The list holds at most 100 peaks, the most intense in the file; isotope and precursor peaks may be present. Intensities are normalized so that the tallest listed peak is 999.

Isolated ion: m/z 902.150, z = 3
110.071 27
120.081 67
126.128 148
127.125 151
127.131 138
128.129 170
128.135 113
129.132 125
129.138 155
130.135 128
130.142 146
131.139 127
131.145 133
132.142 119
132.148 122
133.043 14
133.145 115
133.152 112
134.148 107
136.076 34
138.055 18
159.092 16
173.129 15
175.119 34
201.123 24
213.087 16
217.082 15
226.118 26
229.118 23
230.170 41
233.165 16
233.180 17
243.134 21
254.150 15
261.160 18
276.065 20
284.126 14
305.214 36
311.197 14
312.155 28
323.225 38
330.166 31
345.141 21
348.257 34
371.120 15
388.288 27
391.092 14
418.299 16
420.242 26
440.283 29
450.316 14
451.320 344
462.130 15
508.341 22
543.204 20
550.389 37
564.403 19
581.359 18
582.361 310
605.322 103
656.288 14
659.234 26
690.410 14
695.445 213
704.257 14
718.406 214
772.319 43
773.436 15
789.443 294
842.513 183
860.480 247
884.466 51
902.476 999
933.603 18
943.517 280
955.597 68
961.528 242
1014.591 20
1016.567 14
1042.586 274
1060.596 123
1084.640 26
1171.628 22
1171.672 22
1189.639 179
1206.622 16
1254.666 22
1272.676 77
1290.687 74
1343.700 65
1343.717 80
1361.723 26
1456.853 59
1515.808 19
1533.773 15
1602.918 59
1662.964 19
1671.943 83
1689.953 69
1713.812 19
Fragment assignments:
- y1+, 451.320
- y2+, 582.361
- y3+, 695.445
- y4+, 842.513
- y5+, 955.597
- y6+, 1084.640
- y7+, 1171.672
- y9+, 1343.717
- y11+, 1515.808
- b1+, 420.242
- b3+, 605.322
- b4+, 718.406
- b5+, 789.443
- b6+, 860.480
- b7+, 961.528
- b8+, 1060.596
- b9+, 1189.639
- b10+, 1290.687
- b11+, 1361.723
- b13+, 1533.773
- b7-H2O+, 943.517
- b8-H2O+, 1042.586
- b9-H2O+, 1171.628
- b10-H2O+, 1272.676
- a4+, 690.410
- TV-CO internal, 173.129
- TV internal, 201.123
- SE internal, 217.082
- VE internal, 229.118
- LF-CO internal, 233.165
- EL internal, 243.134
- LF internal, 261.160
- TVE-H2O internal, 312.155
- TVE internal, 330.166
- TAGD internal, 345.141
- F immonium, 120.081
- intact tag, 305.214
- reporter ion, 126.128
- reporter ion, 127.125
- reporter ion, 127.131
- reporter ion, 128.129
- reporter ion, 128.135
- reporter ion, 129.132
- reporter ion, 129.138
- reporter ion, 130.135
- reporter ion, 130.142
- reporter ion, 131.139
- reporter ion, 131.145
- reporter ion, 132.142
- reporter ion, 132.148
- reporter ion, 133.145
- reporter ion, 133.152
- reporter ion, 134.148
Candidate peptides:
1. [TMTpro]-N[Deamidated]GQLAATVETAGDSELFLMK[TMTpro] (confidence 99%)
Formula: C106[13C]14H196N24[15N]4O39S
Theoretical neutral mass: 2703.4286 Da
Backbone bonds with an ion: 17 of 19
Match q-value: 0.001
Order taken from the database: G2-Q3, G12-D13

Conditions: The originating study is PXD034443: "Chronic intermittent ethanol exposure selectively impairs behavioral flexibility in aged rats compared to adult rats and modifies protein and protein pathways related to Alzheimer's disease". Derived from Rattus norvegicus. Experimental condition: material: hippocampus; time: young adult (8 weeks old at start); tmt mix: ethanol gavage and water gavage rats; fraction: 20. The sample was digested using trypsin. The mass spectrometer used for acquisition was Q Exactive HF.